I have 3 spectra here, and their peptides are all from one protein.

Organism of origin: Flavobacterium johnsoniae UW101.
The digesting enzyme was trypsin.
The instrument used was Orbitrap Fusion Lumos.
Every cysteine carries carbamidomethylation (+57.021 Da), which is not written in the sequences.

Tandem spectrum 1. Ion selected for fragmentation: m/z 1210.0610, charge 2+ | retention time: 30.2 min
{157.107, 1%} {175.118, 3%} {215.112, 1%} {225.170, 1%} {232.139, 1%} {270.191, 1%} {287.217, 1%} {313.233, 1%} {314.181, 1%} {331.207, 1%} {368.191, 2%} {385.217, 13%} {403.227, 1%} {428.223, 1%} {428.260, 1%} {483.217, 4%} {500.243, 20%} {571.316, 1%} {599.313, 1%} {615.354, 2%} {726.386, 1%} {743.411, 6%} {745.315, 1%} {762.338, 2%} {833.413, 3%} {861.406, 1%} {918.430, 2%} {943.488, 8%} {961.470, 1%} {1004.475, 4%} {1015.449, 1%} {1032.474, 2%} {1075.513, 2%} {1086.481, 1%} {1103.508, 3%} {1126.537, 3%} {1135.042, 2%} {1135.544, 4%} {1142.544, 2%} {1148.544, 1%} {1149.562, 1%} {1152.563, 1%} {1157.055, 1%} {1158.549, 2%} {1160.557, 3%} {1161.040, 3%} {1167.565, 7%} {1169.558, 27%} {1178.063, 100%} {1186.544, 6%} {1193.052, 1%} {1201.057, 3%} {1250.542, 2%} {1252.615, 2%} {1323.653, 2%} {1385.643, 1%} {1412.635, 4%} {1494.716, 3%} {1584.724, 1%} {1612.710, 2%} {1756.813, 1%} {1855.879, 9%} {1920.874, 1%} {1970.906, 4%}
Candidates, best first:
  RIDDVM(+31.99)VGNAM(+15.99)PEAEQGLNVGR - fairly confident, 90%
Assigned peaks:
{157.107, 1%}[y1-H2O+] {175.118, 3%}[y1+] {215.112, 1%}[y2-NH3+] {225.170, 1%}[unassigned] {232.139, 1%}[y2+] {270.191, 1%}[b2+] {287.217, 1%}[unassigned] {313.233, 1%}[unassigned] {314.181, 1%}[y3-NH3+] {331.207, 1%}[y3+] {368.191, 2%}[b3-NH3+] {385.217, 13%}[b3+] {403.227, 1%}[unassigned] {428.223, 1%}[y4-NH3+] {428.260, 1%}[unassigned] {483.217, 4%}[b4-NH3+] {500.243, 20%}[b4+] {571.316, 1%}[a5+] {599.313, 1%}[b5+] {615.354, 2%}[y6+] {726.386, 1%}[y7-NH3+] {743.411, 6%}[y7+] {745.315, 1%}[b6-NH3+] {762.338, 2%}[b6+] {833.413, 3%}[a7+] {861.406, 1%}[b7+] {918.430, 2%}[b8+] {943.488, 8%}[y9+] {961.470, 1%}[unassigned] {1004.475, 4%}[a9+] {1015.449, 1%}[b9-NH3+] {1032.474, 2%}[b9+] {1075.513, 2%}[a10+] {1086.481, 1%}[b10-NH3+] {1103.508, 3%}[b10+] {1126.537, 3%}[unassigned] {1135.042, 2%}[unassigned] {1135.544, 4%}[unassigned] {1142.544, 2%}[unassigned] {1148.544, 1%}[unassigned] {1149.562, 1%}[unassigned] {1152.563, 1%}[y11-NH3+] {1157.055, 1%}[unassigned] {1158.549, 2%}[unassigned] {1160.557, 3%}[unassigned] {1161.040, 3%}[unassigned] {1167.565, 7%}[unassigned] {1169.558, 27%}[unassigned] {1178.063, 100%}[parent-CH4SO++] {1186.544, 6%}[b11-CH4SO+] {1193.052, 1%}[unassigned] {1201.057, 3%}[parent-H2O++] {1250.542, 2%}[b11+] {1252.615, 2%}[y12-CH4SO+] {1323.653, 2%}[y13-CH4SO+] {1385.643, 1%}[unassigned] {1412.635, 4%}[b13-CH4SO+] {1494.716, 3%}[y15-CH4SO+] {1584.724, 1%}[unassigned] {1612.710, 2%}[b15-CH4SO+] {1756.813, 1%}[y17-CH4SO+] {1855.879, 9%}[y18-CH4SO+] {1920.874, 1%}[unassigned] {1970.906, 4%}[y19-CH4SO+]

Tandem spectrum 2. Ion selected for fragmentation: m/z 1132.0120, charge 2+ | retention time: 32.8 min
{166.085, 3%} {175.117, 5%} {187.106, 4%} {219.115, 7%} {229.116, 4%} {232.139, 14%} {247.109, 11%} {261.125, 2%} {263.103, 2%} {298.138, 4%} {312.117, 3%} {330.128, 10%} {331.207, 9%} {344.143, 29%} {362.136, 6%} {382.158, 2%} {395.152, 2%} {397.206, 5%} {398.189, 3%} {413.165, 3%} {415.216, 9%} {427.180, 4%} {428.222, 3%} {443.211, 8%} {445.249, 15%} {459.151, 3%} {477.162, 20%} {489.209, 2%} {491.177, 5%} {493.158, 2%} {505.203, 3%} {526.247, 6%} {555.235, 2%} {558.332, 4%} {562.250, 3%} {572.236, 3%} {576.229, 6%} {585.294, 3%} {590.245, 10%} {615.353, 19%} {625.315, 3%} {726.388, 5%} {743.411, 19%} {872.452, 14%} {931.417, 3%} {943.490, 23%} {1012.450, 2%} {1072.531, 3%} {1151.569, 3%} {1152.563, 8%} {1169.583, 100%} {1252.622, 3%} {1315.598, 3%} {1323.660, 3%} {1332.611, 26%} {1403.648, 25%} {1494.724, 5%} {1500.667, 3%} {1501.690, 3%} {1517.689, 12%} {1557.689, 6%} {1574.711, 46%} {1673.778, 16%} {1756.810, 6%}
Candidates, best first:
  IDDVM(+15.99)VGNAM(+31.99)PEAEQGLNVGR - fairly confident, 90%
Assigned peaks:
{166.085, 3%}[unassigned] {175.117, 5%}[y1+] {187.106, 4%}[unassigned] {219.115, 7%}[internal-VM(+15.99)-CO] {229.116, 4%}[b2+] {232.139, 14%}[y2+] {247.109, 11%}[internal-VM(+15.99)] {261.125, 2%}[unassigned] {263.103, 2%}[unassigned] {298.138, 4%}[internal-PEA] {312.117, 3%}[unassigned] {330.128, 10%}[internal-DDV] {331.207, 9%}[y3+] {344.143, 29%}[b3+] {362.136, 6%}[internal-DVM(+15.99)] {382.158, 2%}[unassigned] {395.152, 2%}[unassigned] {397.206, 5%}[unassigned] {398.189, 3%}[unassigned] {413.165, 3%}[unassigned] {415.216, 9%}[a4+] {427.180, 4%}[internal-PEAE] {428.222, 3%}[y4-NH3+] {443.211, 8%}[b4+] {445.249, 15%}[y4+] {459.151, 3%}[unassigned] {477.162, 20%}[internal-DDVM(+15.99)] {489.209, 2%}[unassigned] {491.177, 5%}[unassigned] {493.158, 2%}[unassigned] {505.203, 3%}[unassigned] {526.247, 6%}[b5-CH4SO+] {555.235, 2%}[internal-PEAEQ] {558.332, 4%}[y5+] {562.250, 3%}[a5+] {572.236, 3%}[b5-H2O+] {576.229, 6%}[unassigned] {585.294, 3%}[y11++] {590.245, 10%}[b5+] {615.353, 19%}[y6+] {625.315, 3%}[b6-CH4SO+] {726.388, 5%}[y7-NH3+] {743.411, 19%}[y7+] {872.452, 14%}[y8+] {931.417, 3%}[b9+] {943.490, 23%}[y9+] {1012.450, 2%}[unassigned] {1072.531, 3%}[y10+] {1151.569, 3%}[y11-H2O+] {1152.563, 8%}[y11-NH3+] {1169.583, 100%}[y11+] {1252.622, 3%}[unassigned] {1315.598, 3%}[y12-NH3+] {1323.660, 3%}[unassigned] {1332.611, 26%}[y12+] {1403.648, 25%}[y13+] {1494.724, 5%}[unassigned] {1500.667, 3%}[y14-NH3+] {1501.690, 3%}[unassigned] {1517.689, 12%}[y14+] {1557.689, 6%}[y15-NH3+] {1574.711, 46%}[y15+] {1673.778, 16%}[y16+] {1756.810, 6%}[y17-CH4SO+]

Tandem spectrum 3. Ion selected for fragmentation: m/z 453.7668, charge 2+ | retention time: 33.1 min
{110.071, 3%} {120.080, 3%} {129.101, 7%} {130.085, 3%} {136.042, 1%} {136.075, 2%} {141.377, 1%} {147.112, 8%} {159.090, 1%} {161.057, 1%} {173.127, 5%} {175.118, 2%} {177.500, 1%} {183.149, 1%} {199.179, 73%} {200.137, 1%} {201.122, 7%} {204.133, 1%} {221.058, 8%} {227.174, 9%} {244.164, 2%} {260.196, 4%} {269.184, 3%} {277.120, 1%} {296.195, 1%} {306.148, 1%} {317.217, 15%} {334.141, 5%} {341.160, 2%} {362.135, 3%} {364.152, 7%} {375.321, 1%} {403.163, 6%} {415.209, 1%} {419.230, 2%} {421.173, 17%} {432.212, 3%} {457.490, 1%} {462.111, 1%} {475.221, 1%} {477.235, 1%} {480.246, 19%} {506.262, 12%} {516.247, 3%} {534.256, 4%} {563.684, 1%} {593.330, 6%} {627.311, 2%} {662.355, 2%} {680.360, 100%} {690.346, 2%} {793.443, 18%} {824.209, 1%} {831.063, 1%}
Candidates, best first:
  LISLM(+31.99)GLK - fairly confident, 90%
Assigned peaks:
{110.071, 3%}[unassigned] {120.080, 3%}[unassigned] {129.101, 7%}[y1-H2O+] {130.085, 3%}[y1-NH3+] {136.042, 1%}[unassigned] {136.075, 2%}[unassigned] {141.377, 1%}[unassigned] {147.112, 8%}[y1+] {159.090, 1%}[unassigned] {161.057, 1%}[unassigned] {173.127, 5%}[internal-IS-CO] {175.118, 2%}[unassigned] {177.500, 1%}[unassigned] {183.149, 1%}[unassigned] {199.179, 73%}[a2+] {200.137, 1%}[unassigned] {201.122, 7%}[internal-IS] {204.133, 1%}[unassigned] {221.058, 8%}[internal-M(+31.99)G] {227.174, 9%}[b2+] {244.164, 2%}[unassigned] {260.196, 4%}[y2+] {269.184, 3%}[unassigned] {277.120, 1%}[internal-LM(+31.99)] {296.195, 1%}[b3-H2O+] {306.148, 1%}[unassigned] {317.217, 15%}[y3+] {334.141, 5%}[internal-LM(+31.99)G] {341.160, 2%}[unassigned] {362.135, 3%}[unassigned] {364.152, 7%}[internal-SLM(+31.99)] {375.321, 1%}[unassigned] {403.163, 6%}[unassigned] {415.209, 1%}[unassigned] {419.230, 2%}[unassigned] {421.173, 17%}[internal-SLM(+31.99)G] {432.212, 3%}[unassigned] {457.490, 1%}[unassigned] {462.111, 1%}[unassigned] {475.221, 1%}[unassigned] {477.235, 1%}[internal-ISLM(+31.99)] {480.246, 19%}[y4+] {506.262, 12%}[unassigned] {516.247, 3%}[unassigned] {534.256, 4%}[unassigned] {563.684, 1%}[unassigned] {593.330, 6%}[y5+] {627.311, 2%}[unassigned] {662.355, 2%}[y6-H2O+] {680.360, 100%}[y6+] {690.346, 2%}[unassigned] {793.443, 18%}[y7+] {824.209, 1%}[unassigned] {831.063, 1%}[unassigned]

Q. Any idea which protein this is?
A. acetyl-CoA C-acyltransferase (Fjoh_4755, A5FAL9).

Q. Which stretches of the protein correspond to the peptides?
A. RIDDVMVGNAMPEAEQGLNVGR (49-70), IDDVMVGNAMPEAEQGLNVGR (50-70), LISLMGLK (71-78).

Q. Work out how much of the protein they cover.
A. 8% (30 of 393 residues).